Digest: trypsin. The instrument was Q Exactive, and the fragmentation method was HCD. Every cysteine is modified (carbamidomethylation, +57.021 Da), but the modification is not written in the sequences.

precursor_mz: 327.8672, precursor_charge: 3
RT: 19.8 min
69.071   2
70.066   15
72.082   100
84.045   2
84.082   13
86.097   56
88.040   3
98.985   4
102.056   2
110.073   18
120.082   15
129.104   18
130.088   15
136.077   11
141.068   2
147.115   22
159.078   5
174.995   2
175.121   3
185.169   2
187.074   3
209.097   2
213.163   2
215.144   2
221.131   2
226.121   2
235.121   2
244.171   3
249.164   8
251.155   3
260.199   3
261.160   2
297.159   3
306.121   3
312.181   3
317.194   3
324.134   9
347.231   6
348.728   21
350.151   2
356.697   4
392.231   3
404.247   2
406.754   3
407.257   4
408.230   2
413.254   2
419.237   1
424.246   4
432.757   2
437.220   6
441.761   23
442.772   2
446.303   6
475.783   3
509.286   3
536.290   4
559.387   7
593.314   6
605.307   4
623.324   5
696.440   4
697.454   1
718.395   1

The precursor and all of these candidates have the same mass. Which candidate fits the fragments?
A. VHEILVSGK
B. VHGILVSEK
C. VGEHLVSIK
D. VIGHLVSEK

Choice C, VGEHLVSIK.

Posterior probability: 99%
Interpreted peaks: imm(V) = 72.082, imm(L/I) = 86.097, y8^2 = 441.761, y1 = 147.115, y6^2 = 348.728, a2 = 129.104, imm(H) = 110.073, y1-NH3 = 130.088, imm(K-NH3) = 84.082, internal-GEH = 324.134, y5 = 559.387, y4 = 446.303, internal-GEHL = 437.220, y3 = 347.231, internal-GE-CO = 159.078, b5 = 536.290, y6 = 696.440, internal-HL = 251.155, internal-GEH-H2O = 306.121, internal-GE = 187.074, y2 = 260.199, y7-H2O^2 = 404.247, imm(E) = 102.056, internal-LV-CO = 185.169, imm(E-H2O) = 84.045, y7^2 = 413.254, y8-H2O^2 = 432.757, y4-NH3^2 = 215.144, internal-LV = 213.163